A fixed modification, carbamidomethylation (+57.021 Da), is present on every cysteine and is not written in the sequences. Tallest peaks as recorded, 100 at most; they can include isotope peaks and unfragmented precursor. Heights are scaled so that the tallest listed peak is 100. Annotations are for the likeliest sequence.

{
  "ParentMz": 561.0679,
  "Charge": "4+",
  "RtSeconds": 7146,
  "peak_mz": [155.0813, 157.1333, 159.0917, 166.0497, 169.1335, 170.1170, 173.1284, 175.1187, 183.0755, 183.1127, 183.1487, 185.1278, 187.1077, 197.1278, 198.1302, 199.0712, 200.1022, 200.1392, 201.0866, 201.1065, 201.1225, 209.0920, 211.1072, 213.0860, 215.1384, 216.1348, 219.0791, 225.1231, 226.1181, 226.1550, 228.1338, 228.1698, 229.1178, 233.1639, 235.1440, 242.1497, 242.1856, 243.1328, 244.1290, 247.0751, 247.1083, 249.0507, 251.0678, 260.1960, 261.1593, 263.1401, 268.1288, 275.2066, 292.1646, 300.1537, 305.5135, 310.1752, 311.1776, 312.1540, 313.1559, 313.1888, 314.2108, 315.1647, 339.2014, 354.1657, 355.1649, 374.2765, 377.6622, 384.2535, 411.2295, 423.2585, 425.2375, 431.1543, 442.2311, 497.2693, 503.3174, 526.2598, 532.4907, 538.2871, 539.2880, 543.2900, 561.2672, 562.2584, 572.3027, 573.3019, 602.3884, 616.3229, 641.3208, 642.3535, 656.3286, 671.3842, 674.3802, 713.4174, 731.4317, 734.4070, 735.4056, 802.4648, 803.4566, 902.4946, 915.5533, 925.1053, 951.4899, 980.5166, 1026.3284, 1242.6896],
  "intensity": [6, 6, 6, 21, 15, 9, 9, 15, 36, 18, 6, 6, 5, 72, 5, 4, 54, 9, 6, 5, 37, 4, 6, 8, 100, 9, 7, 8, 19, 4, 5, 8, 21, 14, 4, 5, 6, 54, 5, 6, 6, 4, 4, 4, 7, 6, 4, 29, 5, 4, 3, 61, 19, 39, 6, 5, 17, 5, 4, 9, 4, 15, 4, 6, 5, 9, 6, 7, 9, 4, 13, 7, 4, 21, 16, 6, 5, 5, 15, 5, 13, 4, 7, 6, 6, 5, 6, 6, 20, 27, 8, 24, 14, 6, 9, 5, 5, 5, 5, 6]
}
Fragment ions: 183.08 = b2-17 | 200.10 = b2 | 201.11 = b2 13C | 275.21 = y2 | 300.15 = internal AEV | 313.19 = b3 | 374.28 = y3 | 442.23 = b4 | 503.32 = y4 | 538.29 = b5-17 | 539.29 = b5-17 13C | 602.39 = y5 | 713.42 = y6-18 | 731.43 = y6 | 802.46 = y7 | 915.55 = y8 | 1242.69 = y11
Leading candidate: AQLELEVSKAQQLAEVEVKK selected as M+1 (prob. 90%)
Matched intensity: 23%; Cleavages seen: 11 of 19; Taxon: Homo sapiens; Residues the ladder does not order: A1-Q2, L5-K9, A10-Q12

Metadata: Species sampled: Homo sapiens. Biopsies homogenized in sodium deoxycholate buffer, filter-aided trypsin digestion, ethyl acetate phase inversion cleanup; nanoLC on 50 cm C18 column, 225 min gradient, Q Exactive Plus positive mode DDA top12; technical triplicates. Sample details: material: colon mucosa biopsy; clinical group: rheumatoid arthritis, gastrointestinal healthy; method: label-free LC-MS/MS, Q Exactive Plus, positive DDA. Protease: trypsin. Fragmentation technique: HCD.